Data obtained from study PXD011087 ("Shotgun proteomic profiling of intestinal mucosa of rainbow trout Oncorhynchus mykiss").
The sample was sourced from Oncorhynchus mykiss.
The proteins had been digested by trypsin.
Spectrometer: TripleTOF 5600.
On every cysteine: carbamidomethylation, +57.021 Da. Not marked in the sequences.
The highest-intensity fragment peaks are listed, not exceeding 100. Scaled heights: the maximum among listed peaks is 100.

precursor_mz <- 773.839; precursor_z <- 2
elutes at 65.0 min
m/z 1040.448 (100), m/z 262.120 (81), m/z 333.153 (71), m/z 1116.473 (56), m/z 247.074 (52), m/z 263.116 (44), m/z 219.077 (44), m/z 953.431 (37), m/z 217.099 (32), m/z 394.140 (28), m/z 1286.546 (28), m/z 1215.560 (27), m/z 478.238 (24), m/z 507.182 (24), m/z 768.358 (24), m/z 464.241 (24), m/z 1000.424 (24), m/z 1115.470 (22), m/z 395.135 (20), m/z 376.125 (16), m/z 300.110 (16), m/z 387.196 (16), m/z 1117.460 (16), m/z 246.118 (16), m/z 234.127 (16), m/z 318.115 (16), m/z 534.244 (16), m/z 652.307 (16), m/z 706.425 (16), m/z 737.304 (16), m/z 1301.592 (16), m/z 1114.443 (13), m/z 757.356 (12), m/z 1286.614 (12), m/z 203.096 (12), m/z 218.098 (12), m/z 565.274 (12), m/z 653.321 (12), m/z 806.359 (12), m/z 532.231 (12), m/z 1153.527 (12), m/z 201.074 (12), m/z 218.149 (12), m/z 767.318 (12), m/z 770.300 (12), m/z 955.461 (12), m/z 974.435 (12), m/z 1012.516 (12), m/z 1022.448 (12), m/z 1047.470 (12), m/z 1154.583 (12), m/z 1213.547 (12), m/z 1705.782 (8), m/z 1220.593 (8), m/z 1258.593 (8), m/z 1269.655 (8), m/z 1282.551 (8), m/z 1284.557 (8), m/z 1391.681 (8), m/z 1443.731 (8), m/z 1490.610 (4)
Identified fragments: 464.241 = y4, 565.274 = y5 +T, 652.307 = y6 +S, 953.431 = y8 +WD, 1040.448 = y9 +S, 1153.527 = y10 +L, 247.074 = b2 +DM, 394.140 = b3 +F, 1022.448 = y9-H2O, 376.125 = b3-H2O, 219.077 = a2
Call: DMFLSWDSTSETK [99%]
Formula: C67H99N15O25S | Theoretical neutral mass: 1545.6657 Da | Share of listed intensity explained: 28% | Bond coverage: 7 of 12 | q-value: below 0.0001 | Neutral mass: 1545.663 Da | Order not fixed by the main ion series: D1-M2, W6-D7, S10-K13